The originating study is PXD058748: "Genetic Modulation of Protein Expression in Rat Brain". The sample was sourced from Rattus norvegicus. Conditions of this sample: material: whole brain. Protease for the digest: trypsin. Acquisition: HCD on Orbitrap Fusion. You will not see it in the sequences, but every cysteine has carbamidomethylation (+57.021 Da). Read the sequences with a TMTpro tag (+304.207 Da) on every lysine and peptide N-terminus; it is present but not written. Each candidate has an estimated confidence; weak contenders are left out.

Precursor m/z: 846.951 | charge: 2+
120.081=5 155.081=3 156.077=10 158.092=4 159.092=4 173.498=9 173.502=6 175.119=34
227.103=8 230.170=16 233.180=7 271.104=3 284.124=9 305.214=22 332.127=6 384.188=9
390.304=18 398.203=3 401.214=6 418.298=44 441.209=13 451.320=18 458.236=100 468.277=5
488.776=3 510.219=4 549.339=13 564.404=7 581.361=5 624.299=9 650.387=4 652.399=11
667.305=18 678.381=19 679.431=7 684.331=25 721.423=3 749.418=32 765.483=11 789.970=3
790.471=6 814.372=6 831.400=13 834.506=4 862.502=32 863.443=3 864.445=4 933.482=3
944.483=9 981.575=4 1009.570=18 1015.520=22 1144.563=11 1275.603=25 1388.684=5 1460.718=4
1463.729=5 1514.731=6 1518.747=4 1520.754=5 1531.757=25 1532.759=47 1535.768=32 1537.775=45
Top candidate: LMEALFPEGPER [0.99]
Modifications: only the fixed ones
Calculated mass: 1691.8877 Da
Intensity explained: 62%
Bond coverage: 9 of 11
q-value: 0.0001
Protein match: Rho guanine nucleotide exchange factor 2 (Arhgef2, Q5FVC2)
Species: Rattus norvegicus
Stretches of unproven order: P7-E8, P10-E11
What each peak is:
mz,ion
120.081,immonium F
155.081,int. GP
158.092,y1-17
175.119,y1
227.103,int. PE
284.124,int. PEG
305.214,whole tag
332.127,int. MEA
384.188,y3-17
390.304,a1
401.214,y3
418.298,b1
441.209,y4-17
458.236,y4
510.219,int. PEGPE
549.339,b2
650.387,a3
667.305,y6-17
678.381,b3
684.331,y6
721.423,a4
749.418,b4
814.372,y7-17
831.400,y7
834.506,a5
862.502,b5
944.483,y8
981.575,a6
1009.570,b6
1015.520,y9
1144.563,y10
1275.603,y11